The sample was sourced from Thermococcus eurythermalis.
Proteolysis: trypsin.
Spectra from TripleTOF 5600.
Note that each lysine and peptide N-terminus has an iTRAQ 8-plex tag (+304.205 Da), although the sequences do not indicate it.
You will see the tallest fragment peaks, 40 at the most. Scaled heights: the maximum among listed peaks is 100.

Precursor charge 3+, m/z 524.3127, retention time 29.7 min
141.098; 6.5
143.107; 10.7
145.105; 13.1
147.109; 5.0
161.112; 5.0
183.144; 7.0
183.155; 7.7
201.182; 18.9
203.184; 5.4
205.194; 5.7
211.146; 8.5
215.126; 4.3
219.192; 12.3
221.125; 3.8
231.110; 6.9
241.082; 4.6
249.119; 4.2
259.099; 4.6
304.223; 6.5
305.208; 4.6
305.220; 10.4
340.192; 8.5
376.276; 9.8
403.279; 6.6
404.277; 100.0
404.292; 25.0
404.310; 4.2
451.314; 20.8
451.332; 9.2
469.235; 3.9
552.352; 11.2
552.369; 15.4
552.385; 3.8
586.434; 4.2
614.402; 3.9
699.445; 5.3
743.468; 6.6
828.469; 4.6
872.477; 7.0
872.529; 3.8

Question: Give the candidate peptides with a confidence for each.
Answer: VPIEEFTK
Est. probability: 0.99

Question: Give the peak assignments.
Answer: internal PI at 211.15 | internal FT-CO at 221.13 | internal FT-H2O at 231.11 | internal FT at 249.12 | intact tag at 305.21 | internal PIE at 340.19 | a1 at 376.28 | b1 at 404.28 | y1 at 451.31 | internal PIEE at 469.24 | y2 at 552.37 | a3 at 586.43 | b3 at 614.40 | y3 at 699.45 | b4 at 743.47 | y4 at 828.47 | b5 at 872.53

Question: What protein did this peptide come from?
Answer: Peptidyl-prolyl cis-trans isomerase (TEU_02620, A0A097QS76), residues 93 to 100.